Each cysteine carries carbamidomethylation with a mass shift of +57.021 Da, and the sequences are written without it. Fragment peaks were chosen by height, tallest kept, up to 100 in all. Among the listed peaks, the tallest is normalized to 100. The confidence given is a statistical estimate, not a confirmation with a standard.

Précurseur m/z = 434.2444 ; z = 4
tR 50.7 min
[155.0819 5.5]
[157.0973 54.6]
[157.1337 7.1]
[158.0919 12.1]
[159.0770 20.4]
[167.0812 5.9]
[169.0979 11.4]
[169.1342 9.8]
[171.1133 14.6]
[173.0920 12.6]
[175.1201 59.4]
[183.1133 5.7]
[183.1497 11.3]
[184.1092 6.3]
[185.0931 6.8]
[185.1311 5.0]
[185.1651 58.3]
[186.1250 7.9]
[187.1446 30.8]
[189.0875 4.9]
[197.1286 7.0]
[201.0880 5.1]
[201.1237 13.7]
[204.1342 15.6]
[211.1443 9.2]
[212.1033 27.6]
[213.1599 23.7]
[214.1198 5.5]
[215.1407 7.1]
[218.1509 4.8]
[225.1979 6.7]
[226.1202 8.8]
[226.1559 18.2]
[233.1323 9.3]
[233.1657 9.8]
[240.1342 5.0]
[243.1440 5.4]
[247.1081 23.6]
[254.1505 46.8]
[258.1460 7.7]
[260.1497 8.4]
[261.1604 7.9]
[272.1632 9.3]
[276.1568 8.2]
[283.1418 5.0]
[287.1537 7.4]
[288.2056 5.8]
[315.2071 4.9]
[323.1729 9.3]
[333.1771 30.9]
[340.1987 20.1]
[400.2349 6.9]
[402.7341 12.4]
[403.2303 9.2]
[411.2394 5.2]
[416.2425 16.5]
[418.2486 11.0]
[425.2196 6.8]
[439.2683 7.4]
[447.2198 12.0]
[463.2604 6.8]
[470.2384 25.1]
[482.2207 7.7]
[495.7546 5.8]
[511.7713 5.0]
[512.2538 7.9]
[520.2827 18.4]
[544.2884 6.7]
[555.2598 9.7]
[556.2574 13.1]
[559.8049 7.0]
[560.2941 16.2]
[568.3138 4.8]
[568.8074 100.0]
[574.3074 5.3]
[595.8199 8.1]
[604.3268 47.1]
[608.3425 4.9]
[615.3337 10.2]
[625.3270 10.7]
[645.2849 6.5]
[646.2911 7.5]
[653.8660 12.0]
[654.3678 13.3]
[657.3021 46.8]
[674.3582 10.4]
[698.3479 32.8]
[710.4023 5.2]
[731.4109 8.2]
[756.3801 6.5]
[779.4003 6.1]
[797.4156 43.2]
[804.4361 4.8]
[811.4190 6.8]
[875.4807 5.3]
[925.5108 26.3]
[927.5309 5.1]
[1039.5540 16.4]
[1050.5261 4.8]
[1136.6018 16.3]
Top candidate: GVGTIVAPNKVEVHGEK [99%]
Mods: none
Chemical formula: C76H128N22O24
Theoretical neutral mass: 1732.9472 Da
Precursor error: +0.8 ppm
Intensity explained: 43%
Cleavages seen: 13 of 16
Protein: Dihydrolipoyl dehydrogenase (692608, Q8MUB0)
Protein positions: 141-157
Interpreted peaks: 157.0973 b2; 186.1250 a3; 214.1198 b3; 254.1505 int(GTI-H2O); 258.1460 y2-H2O; 272.1632 int(GTI); 276.1568 y2; 283.1418 int(APN); 333.1771 y3; 340.1987 int(PNK); 439.2683 int(PNKV); 463.2604 y8²⁺; 470.2384 y4; 511.7713 y9-NH3²⁺; 520.2827 y9²⁺; 559.8049 y10-H2O²⁺; 560.2941 y10-NH3²⁺; 568.3138 int(PNKVE); 568.8074 y10²⁺; 604.3268 y11²⁺; 653.8660 y12²⁺; 654.3678 y12²⁺+i; 698.3479 y6; 710.4023 y13²⁺; 779.4003 y7-H2O; 797.4156 y7; 925.5108 y8; 1039.5540 y9; 1136.6018 y10

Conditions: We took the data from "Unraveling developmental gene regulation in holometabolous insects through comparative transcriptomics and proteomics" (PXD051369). Sample organism: Bombyx mori. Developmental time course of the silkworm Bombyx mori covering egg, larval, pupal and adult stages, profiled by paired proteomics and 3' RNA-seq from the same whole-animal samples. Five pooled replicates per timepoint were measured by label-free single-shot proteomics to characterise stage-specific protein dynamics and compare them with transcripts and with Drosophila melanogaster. Conditions of this sample: material: whole animal; time: egg, freshly laid (white); stage: egg. Digestion enzyme: trypsin. Peptides were fragmented with HCD and the spectra were recorded on Orbitrap Exploris 480.